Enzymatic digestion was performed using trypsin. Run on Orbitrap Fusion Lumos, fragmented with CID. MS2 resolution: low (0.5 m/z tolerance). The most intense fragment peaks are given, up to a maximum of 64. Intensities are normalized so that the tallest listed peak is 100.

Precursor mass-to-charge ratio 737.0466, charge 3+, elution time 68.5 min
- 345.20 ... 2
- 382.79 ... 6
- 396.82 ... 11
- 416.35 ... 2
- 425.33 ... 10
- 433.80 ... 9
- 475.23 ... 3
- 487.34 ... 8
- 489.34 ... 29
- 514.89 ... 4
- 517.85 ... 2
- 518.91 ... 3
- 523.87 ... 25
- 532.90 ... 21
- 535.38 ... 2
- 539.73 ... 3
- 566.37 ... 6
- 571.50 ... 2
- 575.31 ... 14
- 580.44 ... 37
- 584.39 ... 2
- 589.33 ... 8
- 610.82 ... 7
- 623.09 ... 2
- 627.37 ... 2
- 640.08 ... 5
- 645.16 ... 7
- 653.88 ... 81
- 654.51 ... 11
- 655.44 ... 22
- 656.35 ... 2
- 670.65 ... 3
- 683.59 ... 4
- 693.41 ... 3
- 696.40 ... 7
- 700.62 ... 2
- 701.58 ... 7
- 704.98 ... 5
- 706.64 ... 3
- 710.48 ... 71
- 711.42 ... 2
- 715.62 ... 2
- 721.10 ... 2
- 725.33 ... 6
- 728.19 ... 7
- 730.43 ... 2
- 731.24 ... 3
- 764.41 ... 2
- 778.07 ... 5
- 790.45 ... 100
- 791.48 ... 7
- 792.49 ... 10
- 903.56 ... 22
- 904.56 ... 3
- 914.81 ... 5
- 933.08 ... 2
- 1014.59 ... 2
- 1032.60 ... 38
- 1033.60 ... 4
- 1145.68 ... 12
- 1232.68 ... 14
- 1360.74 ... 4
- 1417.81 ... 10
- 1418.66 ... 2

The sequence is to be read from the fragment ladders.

Since the precursor at m/z 737.0466 has charge 3+, its neutral mass is 2208.118 Da.

We read the y series from the C-terminus, starting from water plus a proton (19.018):
y(n) 535.38: +516.36 = an unassigned stretch
y(n) 693.41: +158.03 = a gap, perhaps A + S, or G + T
y(n) 790.45: +97.04 = P
y(n) 903.56: +113.11 = L/I
y(n) 1032.60: +129.04 = E
y(n) 1145.68: +113.08 = L/I
y(n) 1232.68: +87.00 = S
y(n) 1360.74: +128.06 = Q
y(n) 1417.81: +57.07 = G
The last y ion falls 791.32 short of MH+, which corresponds to an unassigned stretch

b fragments, read from the N-terminus, starting with one proton (1.007):
b1 345.20: +344.19 = D with the terminal +229.16
b2 416.35: +71.15 = A
b3 487.34: +70.99 = A
b4 584.39: +97.05 = P
b5 655.44: +71.05 = A
b6 792.49: +137.05 = H

What the steps support is [TMT6plex]-DAAPAHGQSLELP(158.03 Da)(516.36 Da); they leave the rest open. Read L as L or I.

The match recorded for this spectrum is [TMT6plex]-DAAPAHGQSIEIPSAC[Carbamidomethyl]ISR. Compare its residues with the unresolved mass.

Gap 158.03 -> SA (158.069)
Gap 516.36 -> C[Carbamidomethyl]ISR (516.248)
Calculated mass 2208.116 Da; observed 2208.118 Da.

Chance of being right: 0.99
Labelled peaks: 345.20 = b1, 396.82 = b6^2+, 416.35 = b2, 425.33 = b7^2+, 487.34 = b3, 489.34 = b8^2+, 523.87 = b9-H2O^2+, 532.90 = b9^2+, 535.38 = y4, 566.37 = b4-H2O, 575.31 = y16^3+, 580.44 = b10-H2O^2+, 584.39 = b4, 589.33 = b10^2+ or y5-NH3, 653.88 = b11^2+, 655.44 = b5, 656.35 = b5 isotope, 693.41 = y6, 710.48 = b12^2+, 778.07 = y14^2+, 790.45 = y7, 791.48 = y7 isotope, 792.49 = b6, 903.56 = y8, 904.56 = y8 isotope, 1014.59 = y9-H2O, 1032.60 = y9, 1033.60 = y9 isotope, 1145.68 = y10, 1232.68 = y11, 1360.74 = y12, 1417.81 = y13, 1418.66 = y13 isotope